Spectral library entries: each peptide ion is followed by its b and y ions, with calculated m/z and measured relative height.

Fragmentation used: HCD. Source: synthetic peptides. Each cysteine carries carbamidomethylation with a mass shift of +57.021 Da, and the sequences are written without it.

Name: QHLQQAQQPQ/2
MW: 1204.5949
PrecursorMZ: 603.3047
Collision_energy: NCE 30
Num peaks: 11
147.076 26 y1
244.129 100 y2
353.685 6 b6^2
372.188 5 y3
379.209 4 b3
417.714 8 b7^2
507.267 5 b4
635.326 9 b5
706.363 12 b6
834.422 21 b7
962.480 32 b8

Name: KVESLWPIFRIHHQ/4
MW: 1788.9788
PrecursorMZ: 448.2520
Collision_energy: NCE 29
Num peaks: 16
147.076 3 y1
228.171 1 b2
284.135 11 y2
349.866 23 y8^3
357.213 3 b3
372.208 3 b6^2
419.228 7 y6^2
421.194 2 y3
444.245 6 b4
475.770 9 y7^2
524.296 100 y8^2
557.329 38 b5
617.336 4 y9^2
743.409 3 b6
837.448 4 y6
950.532 2 y7

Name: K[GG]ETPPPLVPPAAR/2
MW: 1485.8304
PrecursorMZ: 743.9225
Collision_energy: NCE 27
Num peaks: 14
175.119 5 y1
372.188 26 b2
459.282 17 y9^2
473.235 57 b3
507.808 76 y10^2
511.299 100 y5
558.332 10 y11^2
570.288 3 b4
610.367 4 y6
820.504 11 y8
917.557 24 y9
976.546 52 b8
1014.609 93 y10
1115.657 37 y11

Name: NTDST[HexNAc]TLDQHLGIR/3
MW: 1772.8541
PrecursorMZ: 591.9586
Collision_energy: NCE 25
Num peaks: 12
175.119 14 y1
216.098 54 b2
331.125 10 b3
345.224 44 y3
458.309 13 y4
595.367 27 y5
678.859 100 y10^2
723.426 41 y6
838.453 64 y7
951.537 42 y8
1052.585 35 y9
1356.712 8 y10

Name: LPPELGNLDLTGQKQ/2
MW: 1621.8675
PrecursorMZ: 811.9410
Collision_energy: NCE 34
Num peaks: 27
147.076 15 y1
211.144 56 b2
275.171 38 y2
308.197 4 b3
403.230 5 y3
437.239 33 b4
460.251 16 y4
550.324 10 b5
561.299 20 y5
658.346 1 y12^2
674.383 23 y6
706.873 19 y13^2
721.388 17 b7
755.399 99 y14^2
789.410 16 y7
834.472 4 b8
902.494 7 y8
949.499 15 b9
1016.537 7 y9
1062.583 3 b10
1073.559 27 y10
1163.631 2 b11
1186.643 19 y11
1315.685 8 y12
1348.711 2 b13
1412.738 100 y13
1509.791 2 y14

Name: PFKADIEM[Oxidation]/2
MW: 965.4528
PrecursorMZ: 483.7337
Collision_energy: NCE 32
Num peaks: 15
166.053 100 y1
245.128 12 b2
280.147 4 b5^2
295.096 8 y2
336.689 3 b6^2
373.223 10 b3
401.211 4 b7^2
408.180 2 y3
444.261 7 b4
559.287 24 b5
594.244 3 y5
672.372 12 b6
722.339 13 y6
801.414 10 b7
869.407 17 y7

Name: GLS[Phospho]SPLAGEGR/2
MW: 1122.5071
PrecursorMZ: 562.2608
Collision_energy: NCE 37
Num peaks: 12
171.113 10 b2
175.119 7 y1
232.140 15 y2
338.111 3 b3
350.193 15 y7^2
361.183 1 y3
418.204 28 y4
489.242 37 y5
602.326 29 y6
635.280 3 b6
699.378 100 y7
786.410 17 y8

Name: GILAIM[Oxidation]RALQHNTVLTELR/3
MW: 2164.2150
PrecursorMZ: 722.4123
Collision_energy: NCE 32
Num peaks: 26
171.113 42 b2
175.119 68 y1
284.197 63 b3
288.203 95 y2
355.234 32 b4
518.293 32 y4
541.801 42 y9^2
610.850 26 b11^2
631.377 58 y5
667.872 42 b12^2
718.396 32 b13^2
730.446 53 y6
767.930 11 b14^2
775.942 11 y13^2
824.472 5 b15^2
831.493 63 y7
842.492 16 b8
849.459 21 y14^2
874.996 11 b16^2
939.517 11 b17^2
941.520 79 y16^2
945.536 100 y8
955.576 26 b9
998.062 58 y17^2
1082.595 32 y9
1083.634 68 b10

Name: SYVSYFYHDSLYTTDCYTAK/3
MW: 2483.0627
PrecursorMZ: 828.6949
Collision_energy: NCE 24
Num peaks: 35
147.113 3 y1
218.150 4 y2
251.103 90 b2
319.198 6 y3
350.171 22 b3
429.687 3 y7^2
437.203 5 b4
480.211 6 y8^2
482.261 4 y4
561.742 4 y9^2
625.262 3 b10^2
642.292 11 y5
681.804 2 b11^2
757.319 20 y6
763.335 3 b12^2
787.843 8 y13^2
813.859 3 b13^2
858.366 29 y7
869.375 9 y14^2
942.909 20 y15^2
959.414 40 y8
1024.441 23 y16^2
1067.957 100 y17^2
1117.491 88 y18^2
1122.477 30 y9
1162.484 2 b9
1199.023 1 y19^2
1235.561 3 y10
1249.516 9 b10
1322.593 5 y11
1362.600 17 b11
1437.620 5 y12
1525.663 5 b12
1574.679 4 y13
1737.742 2 y14

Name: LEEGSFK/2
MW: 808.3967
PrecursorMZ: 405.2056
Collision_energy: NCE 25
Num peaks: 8
147.113 6 y1
243.134 53 b2
294.181 8 y2
372.177 2 b3
381.213 4 y3
438.235 22 y4
567.277 100 y5
696.320 60 y6